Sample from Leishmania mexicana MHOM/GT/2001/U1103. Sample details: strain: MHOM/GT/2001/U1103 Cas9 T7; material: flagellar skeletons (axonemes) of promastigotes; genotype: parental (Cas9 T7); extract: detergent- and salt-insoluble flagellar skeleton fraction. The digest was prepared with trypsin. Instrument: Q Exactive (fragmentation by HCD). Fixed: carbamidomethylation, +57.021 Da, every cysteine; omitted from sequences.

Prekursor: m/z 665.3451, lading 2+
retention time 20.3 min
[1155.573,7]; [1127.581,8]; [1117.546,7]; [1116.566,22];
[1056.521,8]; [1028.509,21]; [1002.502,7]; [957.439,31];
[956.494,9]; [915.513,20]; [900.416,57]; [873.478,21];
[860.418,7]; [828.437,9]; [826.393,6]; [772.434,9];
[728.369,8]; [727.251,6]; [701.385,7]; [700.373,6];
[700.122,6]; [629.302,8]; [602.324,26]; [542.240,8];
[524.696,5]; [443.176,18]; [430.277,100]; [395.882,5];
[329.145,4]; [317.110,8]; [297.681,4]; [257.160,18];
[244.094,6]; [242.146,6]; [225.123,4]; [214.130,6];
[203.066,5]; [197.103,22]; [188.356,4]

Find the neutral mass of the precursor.
Using (m/z − 1.00728) × 2, the mass is 1328.676 Da.

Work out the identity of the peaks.
430.277 y4
602.324 y6
772.434 y8
873.478 y9
1116.566 y12
214.130 b2
629.302 b7
728.369 b8
900.416 b10
957.439 b11
1155.573 b13
257.160 y2-NH3
197.103 b2-NH3
700.373 a8
1127.581 a13
244.094 int. GGE
329.145 int. VGDG

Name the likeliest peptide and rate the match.
GRGGETAVGDGVVR
Conf.: 0.99

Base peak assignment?
The peak at m/z 430.277 is the ion y4, which here means the last 4 residues (GVVR), charge 1+.

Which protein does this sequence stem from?
MYCBP-associated protein (LMXM_23_0570, E9AW72), residues 939 to 952.

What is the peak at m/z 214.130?
The signal at m/z 214.130 corresponds to b2, namely the first 2 residues (GR), charge 1+.

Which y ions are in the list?
y4, y6, y8, y9 and y12.